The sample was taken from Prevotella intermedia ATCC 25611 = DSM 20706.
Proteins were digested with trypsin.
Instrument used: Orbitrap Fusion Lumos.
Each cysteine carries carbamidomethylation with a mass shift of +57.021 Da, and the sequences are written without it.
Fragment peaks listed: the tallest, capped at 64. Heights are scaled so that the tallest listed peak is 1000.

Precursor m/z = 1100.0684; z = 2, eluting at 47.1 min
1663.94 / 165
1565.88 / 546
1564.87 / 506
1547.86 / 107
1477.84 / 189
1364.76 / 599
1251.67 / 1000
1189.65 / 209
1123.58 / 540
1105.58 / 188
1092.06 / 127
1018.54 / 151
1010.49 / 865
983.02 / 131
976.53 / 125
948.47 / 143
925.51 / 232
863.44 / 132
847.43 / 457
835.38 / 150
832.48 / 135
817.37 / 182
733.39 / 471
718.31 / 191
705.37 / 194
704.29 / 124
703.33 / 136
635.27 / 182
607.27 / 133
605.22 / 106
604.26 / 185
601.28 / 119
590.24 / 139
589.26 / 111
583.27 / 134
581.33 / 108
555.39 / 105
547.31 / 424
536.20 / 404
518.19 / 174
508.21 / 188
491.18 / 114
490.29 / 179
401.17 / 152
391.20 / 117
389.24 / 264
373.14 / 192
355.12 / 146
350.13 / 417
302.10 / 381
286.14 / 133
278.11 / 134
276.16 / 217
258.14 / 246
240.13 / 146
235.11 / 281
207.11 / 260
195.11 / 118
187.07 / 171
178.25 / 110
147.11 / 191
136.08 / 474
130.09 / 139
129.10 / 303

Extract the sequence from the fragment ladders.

The uncharged mass of the precursor at m/z 1100.0684 (2+) is 2198.122 Da.

y ions read from the C-terminal end; the starting point is water plus a proton (19.018):
y1 147.11: +128.09 = K
y2 276.16: +129.05 = E
y3 389.24: +113.08 = L/I
y4 490.29: +101.05 = T
y5 547.31: +57.02 = G
y6 733.39: +186.08 = W
y7 847.43: +114.04 = N
y8 1010.49: +163.06 = Y
y9 1123.58: +113.09 = L/I
y10 1251.67: +128.09 = K
y11 1364.76: +113.09 = L/I
y12 1477.84: +113.08 = L/I
y13 1564.87: +87.03 = S
y14 1663.94: +99.07 = V
Taking the last y ion from MH+ leaves 535.19 = a stretch of undetermined residues

b series, read from the N-terminus, beginning at a proton (1.007):
b2 235.11: +234.10 = perhaps A + Y, or F + S, or H + P (order unknown)
b3 350.13: +115.02 = D
b 536.20: +186.07 = perhaps W, or A + D, or E + G (order unknown)
b 635.27: +99.07 = V
b 835.38: +200.11 = perhaps L/I + S, or T + V (order unknown)
b 948.47: +113.09 = L/I
b 1189.65: +241.18 = perhaps K + L/I (order unknown)

These steps get as far as {234.10}D{186.07}VSLLKLYNWGTLEK, leaving the gaps open. Read L as L or I.

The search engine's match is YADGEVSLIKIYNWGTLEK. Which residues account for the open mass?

234.10 Da is YA, whose residues add up to 234.100.
186.07 Da is GE, whose residues add up to 186.064.
Total: 2198.126 Da calculated, 2198.122 Da from the precursor.

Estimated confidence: 99%
Annotated peaks:
1251.67 → y10
1010.49 → y8
1364.76 → y11
1565.88 → y13 iso1
1123.58 → y9
1564.87 → y13
136.08 → immonium Y
733.39 → y6
847.43 → y7
547.31 → y5
350.13 → b3
536.20 → b5
302.10 → internal DGE
129.10 → y1-H2O
235.11 → b2
389.24 → y3
207.11 → a2
258.14 → y2-H2O
925.51 → y16++
276.16 → y2
1189.65 → b11
373.14 → internal ADGE
147.11 → y1
1477.84 → y12
1105.58 → y9-H2O
508.21 → a5
817.37 → b8-H2O
635.27 → b6
490.29 → y4
518.19 → b5-H2O
187.07 → internal AD
1663.94 → y14
401.17 → internal DGEV
1018.54 → y18++
835.38 → b8
948.47 → b9
130.09 → y1-NH3
832.48 → y14++
278.11 → internal YN
286.14 → internal GEV
607.27 → a6
983.02 → y17++
704.29 → b7-H2O
391.20 → internal IYN
1547.86 → y13-NH3